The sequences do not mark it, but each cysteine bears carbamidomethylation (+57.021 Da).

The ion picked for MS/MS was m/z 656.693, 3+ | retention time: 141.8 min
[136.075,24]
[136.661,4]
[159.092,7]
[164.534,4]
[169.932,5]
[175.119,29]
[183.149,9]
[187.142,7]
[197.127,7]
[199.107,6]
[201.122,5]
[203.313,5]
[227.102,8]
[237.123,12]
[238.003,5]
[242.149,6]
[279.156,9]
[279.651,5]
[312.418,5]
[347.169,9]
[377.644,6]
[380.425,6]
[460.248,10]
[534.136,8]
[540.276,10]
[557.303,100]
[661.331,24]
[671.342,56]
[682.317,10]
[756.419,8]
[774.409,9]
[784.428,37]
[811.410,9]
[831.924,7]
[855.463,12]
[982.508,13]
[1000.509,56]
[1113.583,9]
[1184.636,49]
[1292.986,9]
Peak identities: {"175.119": "y_1", "347.169": "y_3", "460.248": "y_4", "557.303": "y_5", "279.156": "y_5(2+)", "671.342": "y_6", "784.428": "y_7", "855.463": "y_8", "661.331": "b_5", "774.409": "b_6", "1000.509": "b_8", "1113.583": "b_9", "1184.636": "b_10", "540.276": "y_5-NH3", "982.508": "b_8-H2O", "199.107": "int PE-CO", "227.102": "int PE"}
Sequences that fit:
* EDFLRIPELAINPLGDR, 0.99
Formula: C88H142N24O27 | Intensity explained: 72% | Backbone bonds with an ion: 10 of 16 | Protein match: Sulfhydryl light chain (MEDL_14103, A0A8S3R2S6) | Residues: 49-65 | Order not fixed by the main ion series: E1-R5, P7-E8, G15-D16

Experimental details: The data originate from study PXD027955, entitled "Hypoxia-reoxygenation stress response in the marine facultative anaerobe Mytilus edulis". Taxonomy: Mytilus edulis. Recorded for this sample: material: digestive gland mitochondria; extract: phosphoprotein enrichment; treatment: hypoxia-reoxygenation (10 min anoxia, 15 min reoxygenation). Digestion: trypsin. MS instrument: Q Exactive.